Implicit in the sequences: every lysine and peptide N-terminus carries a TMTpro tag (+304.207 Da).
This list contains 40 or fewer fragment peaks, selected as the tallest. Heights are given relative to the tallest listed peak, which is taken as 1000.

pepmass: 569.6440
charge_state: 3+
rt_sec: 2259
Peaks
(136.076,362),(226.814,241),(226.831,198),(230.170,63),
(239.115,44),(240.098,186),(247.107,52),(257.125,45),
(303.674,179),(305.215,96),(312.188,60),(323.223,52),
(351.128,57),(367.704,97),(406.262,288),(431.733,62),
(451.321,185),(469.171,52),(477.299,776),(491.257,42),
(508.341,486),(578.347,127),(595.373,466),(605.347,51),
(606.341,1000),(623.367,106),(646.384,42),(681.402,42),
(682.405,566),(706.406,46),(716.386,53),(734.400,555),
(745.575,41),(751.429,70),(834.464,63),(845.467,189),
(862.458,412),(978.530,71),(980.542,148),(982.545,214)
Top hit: TAEQQYSSGK
How sure: 0.99
Modified residues: only the fixed ones
Chemical formula: C61[13C]14H121N15[15N]4O25
Error: -1.8 ppm
Share of listed intensity explained: 72%
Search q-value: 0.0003
Observed mass: 1705.910 Da
Order taken from the database: none
Identified fragments:
606.341 b(3)
477.299 b(2)
682.405 y(4)
734.400 b(4)
508.341 y(2)
595.373 y(3)
862.458 b(5)
136.076 Imm-Y
406.262 b(1)
845.467 y(5)
451.321 y(1)
578.347 a(3)
305.215 cleaved tag
834.464 a(5)
716.386 b(4)-H2O
706.406 a(4)
257.125 internal QQ

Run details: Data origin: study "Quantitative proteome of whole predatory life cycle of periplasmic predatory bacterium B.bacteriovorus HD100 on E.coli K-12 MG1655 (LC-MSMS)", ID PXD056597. The sample originates from Bdellovibrio bacteriovorus HD100. The digestion used trypsin. Recorded on Orbitrap Fusion Lumos.